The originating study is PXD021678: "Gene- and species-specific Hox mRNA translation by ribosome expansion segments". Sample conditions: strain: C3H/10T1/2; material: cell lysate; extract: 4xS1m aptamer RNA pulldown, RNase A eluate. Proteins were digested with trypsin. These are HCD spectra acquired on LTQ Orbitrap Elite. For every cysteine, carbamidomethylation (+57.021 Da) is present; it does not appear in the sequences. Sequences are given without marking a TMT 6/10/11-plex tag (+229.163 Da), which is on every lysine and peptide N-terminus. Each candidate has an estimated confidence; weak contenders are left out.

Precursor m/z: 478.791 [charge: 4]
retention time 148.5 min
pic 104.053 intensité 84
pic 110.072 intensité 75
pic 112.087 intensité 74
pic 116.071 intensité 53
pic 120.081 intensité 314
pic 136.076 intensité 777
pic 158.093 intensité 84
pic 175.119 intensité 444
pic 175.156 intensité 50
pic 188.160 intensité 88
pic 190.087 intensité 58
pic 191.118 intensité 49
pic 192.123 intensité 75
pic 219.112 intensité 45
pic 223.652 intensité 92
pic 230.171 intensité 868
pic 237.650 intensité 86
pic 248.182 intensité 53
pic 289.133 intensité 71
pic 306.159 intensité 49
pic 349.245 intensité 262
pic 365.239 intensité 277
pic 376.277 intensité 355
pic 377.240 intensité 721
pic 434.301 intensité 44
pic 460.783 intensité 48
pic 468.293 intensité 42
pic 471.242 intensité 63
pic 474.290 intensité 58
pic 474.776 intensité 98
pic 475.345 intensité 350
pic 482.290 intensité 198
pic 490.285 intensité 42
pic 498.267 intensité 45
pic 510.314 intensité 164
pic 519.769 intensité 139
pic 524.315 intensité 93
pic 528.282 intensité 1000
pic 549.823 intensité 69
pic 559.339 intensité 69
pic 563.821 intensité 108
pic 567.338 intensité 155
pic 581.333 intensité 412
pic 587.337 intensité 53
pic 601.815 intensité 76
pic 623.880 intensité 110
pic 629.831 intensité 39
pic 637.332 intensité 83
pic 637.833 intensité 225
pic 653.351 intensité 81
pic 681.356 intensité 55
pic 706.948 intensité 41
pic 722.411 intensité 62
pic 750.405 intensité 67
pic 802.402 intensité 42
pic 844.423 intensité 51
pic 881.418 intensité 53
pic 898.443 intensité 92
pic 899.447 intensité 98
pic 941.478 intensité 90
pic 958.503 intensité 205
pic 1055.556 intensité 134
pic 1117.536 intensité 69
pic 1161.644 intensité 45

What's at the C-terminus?
Lysine (K)

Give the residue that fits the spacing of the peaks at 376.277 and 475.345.
Taking the difference yields 99.068, in agreement with valine (V), residue mass 99.068.

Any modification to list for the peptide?
No reportable modification.

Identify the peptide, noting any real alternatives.
ITRYQGVNLYVK, fairly confident; alternatively SIRYQGINLYVK, doubtful
More than one sequence is compatible with the scan.

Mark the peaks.
intact tag (230.17), immonium Y (136.08), b8²⁺ (581.33), y1 (376.28), y2 (475.35), b6²⁺ (474.78), b7²⁺ (524.32), immonium R-NH3 (112.09), precursor-H2O⁴⁺ (474.29), b8 (1161.64), y10³⁺ (490.29)

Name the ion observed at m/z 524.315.
m/z 524.315 corresponds to b7²⁺, i.e. the first 7 residues (ITRYQGV), charge 2+.

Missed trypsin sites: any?
Missed after R3; count 1.